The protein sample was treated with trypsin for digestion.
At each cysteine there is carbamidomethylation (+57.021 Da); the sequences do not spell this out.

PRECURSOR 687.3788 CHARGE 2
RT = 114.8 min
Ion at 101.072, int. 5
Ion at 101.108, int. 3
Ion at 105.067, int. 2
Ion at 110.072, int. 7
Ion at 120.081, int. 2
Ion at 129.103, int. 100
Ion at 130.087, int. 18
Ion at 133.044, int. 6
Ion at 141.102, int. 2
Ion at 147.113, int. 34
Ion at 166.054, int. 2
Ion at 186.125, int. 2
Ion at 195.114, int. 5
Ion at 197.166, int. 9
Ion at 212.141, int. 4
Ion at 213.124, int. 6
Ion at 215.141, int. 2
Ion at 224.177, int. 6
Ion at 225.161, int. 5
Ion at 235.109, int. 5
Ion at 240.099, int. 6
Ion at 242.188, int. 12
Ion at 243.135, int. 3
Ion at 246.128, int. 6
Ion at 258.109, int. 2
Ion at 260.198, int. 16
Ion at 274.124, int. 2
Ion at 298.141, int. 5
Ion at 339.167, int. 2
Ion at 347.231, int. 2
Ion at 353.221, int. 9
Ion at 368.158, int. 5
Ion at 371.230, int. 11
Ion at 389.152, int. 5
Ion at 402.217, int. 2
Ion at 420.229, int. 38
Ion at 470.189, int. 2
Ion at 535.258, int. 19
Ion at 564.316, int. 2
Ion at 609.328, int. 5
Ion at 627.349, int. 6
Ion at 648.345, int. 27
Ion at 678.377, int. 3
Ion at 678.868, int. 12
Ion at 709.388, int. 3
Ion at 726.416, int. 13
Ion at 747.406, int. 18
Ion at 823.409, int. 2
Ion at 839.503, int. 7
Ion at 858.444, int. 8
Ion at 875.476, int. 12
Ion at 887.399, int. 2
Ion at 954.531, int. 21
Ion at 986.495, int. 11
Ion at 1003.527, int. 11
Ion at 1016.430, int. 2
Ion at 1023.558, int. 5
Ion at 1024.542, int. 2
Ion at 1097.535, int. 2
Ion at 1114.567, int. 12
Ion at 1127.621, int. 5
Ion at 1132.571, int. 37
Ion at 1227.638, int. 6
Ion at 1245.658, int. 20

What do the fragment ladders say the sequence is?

The precursor ion (m/z 687.3788, charge 2+) has a neutral mass of 1372.743 Da.

y-ion series, C-terminus onward, starting at 19.018 (water plus a proton):
y1 147.113: +128.095 = K
y2 260.198: +113.085 = L/I
y3 420.229: +160.031 = C(+57.02)
y4 535.258: +115.029 = D
y5 648.345: +113.087 = L/I
y6 747.406: +99.061 = V
y7 875.476: +128.070 = Q
y8 1003.527: +128.051 = Q
y9 1132.571: +129.044 = E
y10 1245.658: +113.087 = L/I
Delta (MH+ - last y): 128.09 = K

b ladder, starting at 1.007 for a proton, read from the N-terminus:
b2 242.188: +241.181 = perhaps K + L/I (order unknown)
b3 371.230: +129.042 = E
b5 627.349: +256.119 = maybe Q + Q
b6 726.416: +99.067 = V
b7 839.503: +113.087 = L/I
b8 954.531: +115.028 = D
b9 1114.567: +160.036 = C(+57.02)
b10 1227.638: +113.071 = L/I
Gap from the last b ion to MH+ - H2O: 128.10 = K

The matched peptide is KLEQQVLDCLK, calculated mass 1372.738 Da. Note that the steps do not separate L from I.

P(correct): 0.99
Peak labels: 101.072 immonium Q, 101.108 a1, 129.103 y1-H2O, 130.087 y1-NH3, 133.044 immonium C(cam), 147.113 y1, 215.141 LE-CO internal, 224.177 b2-H2O, 225.161 b2-NH3, 240.099 EQ-H2O internal, 242.188 b2, 243.135 LE internal, 246.128 CL-CO internal, 258.109 EQ internal, 260.198 y2, 274.124 CL internal, 353.221 b3-H2O, 371.230 b3, 389.152 LDC internal, 402.217 y3-H2O, 420.229 y3, 535.258 y4, 627.349 b5, 648.345 y5, 678.377 parent-H2O(2+), 678.868 parent-NH3(2+), 709.388 b6-NH3, 726.416 b6, 747.406 y6, 839.503 b7, 858.444 y7-NH3, 875.476 y7, 954.531 b8, 986.495 y8-NH3, 1003.527 y8, 1097.535 b9-NH3, 1114.567 b9, 1132.571 y9, 1227.638 b10, 1245.658 y10